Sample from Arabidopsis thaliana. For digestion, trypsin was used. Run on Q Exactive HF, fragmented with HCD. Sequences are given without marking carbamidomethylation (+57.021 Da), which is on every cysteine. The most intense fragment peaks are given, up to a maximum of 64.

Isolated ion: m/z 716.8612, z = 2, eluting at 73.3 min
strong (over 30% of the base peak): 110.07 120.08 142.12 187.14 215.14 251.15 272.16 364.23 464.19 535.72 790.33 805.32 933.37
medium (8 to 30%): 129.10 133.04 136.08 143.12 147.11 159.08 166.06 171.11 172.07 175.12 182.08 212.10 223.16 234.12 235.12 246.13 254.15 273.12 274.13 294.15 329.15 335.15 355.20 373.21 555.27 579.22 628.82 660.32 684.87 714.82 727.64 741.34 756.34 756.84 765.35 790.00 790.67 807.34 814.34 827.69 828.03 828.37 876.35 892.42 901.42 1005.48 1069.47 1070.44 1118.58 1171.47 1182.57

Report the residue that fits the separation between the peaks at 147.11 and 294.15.
gap=147.04; residue=methionine (M) with oxidation; residue mass=147.04

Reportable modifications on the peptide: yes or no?
The answer is yes: oxidation on M10.

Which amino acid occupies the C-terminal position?
K = lysine.

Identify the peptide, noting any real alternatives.
LHLFELEQEM[Oxidation]K [0.99]

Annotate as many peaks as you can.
{"147.11": "y1", "294.15": "y2", "1069.47": "y8", "1182.57": "y9", "660.32": "y10^2", "251.15": "b2", "364.23": "b3", "129.10": "y1-18", "1005.48": "y8-64", "1118.58": "y9-64", "223.16": "a2", "110.07": "imm H", "120.08": "imm F"}

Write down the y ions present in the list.
y1, y2, y8, y9 and y10.